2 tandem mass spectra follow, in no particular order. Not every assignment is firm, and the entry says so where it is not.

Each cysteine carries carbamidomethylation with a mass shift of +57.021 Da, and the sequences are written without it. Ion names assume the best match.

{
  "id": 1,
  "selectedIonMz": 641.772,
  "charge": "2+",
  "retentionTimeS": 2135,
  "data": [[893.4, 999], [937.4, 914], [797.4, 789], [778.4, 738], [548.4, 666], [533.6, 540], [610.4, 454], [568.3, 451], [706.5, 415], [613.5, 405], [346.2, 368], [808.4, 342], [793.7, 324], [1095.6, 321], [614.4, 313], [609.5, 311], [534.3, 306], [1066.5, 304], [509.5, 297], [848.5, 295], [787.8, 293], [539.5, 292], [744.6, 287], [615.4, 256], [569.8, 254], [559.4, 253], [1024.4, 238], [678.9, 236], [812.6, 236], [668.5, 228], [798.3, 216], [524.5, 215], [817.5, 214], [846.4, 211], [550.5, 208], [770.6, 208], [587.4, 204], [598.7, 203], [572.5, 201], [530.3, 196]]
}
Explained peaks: 346.2 y3 +PTE; 778.4 y6 +FRE; 893.4 y7 +D; 1024.4 y8 +M; 569.8 y9 2+ +N; 613.5 y10 2+ +S; 808.4 b7; 937.4 b8 +E; 568.3 b10 2+ +PT
Sequence: GSNMDFREPTE (prob. 99%)

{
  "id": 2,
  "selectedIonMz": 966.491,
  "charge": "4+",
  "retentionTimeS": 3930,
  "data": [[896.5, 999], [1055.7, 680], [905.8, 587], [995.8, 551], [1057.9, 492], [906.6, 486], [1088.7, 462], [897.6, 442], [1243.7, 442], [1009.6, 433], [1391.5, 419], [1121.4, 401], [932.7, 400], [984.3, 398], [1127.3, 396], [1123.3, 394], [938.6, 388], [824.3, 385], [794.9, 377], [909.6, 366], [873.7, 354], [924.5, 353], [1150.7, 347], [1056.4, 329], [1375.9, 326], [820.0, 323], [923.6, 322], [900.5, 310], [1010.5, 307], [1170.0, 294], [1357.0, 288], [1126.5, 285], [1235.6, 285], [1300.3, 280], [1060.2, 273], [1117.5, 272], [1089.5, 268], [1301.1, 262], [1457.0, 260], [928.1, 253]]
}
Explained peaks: 932.7 y8; 1057.9 y19 2+; 1235.6 y23 2+; 824.3 y23 3+; 984.3 y27 3+; 1055.7 y29 3+ +TL; 1170.0 y32 3+ +QDV; 1243.7 b23 2+; 1300.3 b24 2+ +I; 1357.0 b25 2+ +L; 1457.0 b27-H2O 2+; 1150.7 y10 or y21 2+
Sequence: EIIQDVTLHDLDVANARPQGGQDILSMMGQLMKPK at M+1 (prob. 30%); alternatively EIIQ(deam)DVTLHDLDVANARPQGGQDILSMMGQLMKPK (prob. 25%); alternatively EIIQDVTLHDLDVAN(deam)ARPQGGQDILSMMGQLMKPK (prob. 10%); alternatively EIIQDVTLHDLDVANARPQGGQDILSMMGQ(deam)LMKPK (prob. 5%); alternatively something unlisted (prob. 30%)

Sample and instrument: The sample comes from Homo sapiens. Enzyme used for proteolysis: trypsin. Setup: LTQ Orbitrap Velos, CID. Fragment tolerance: 0.5 m/z.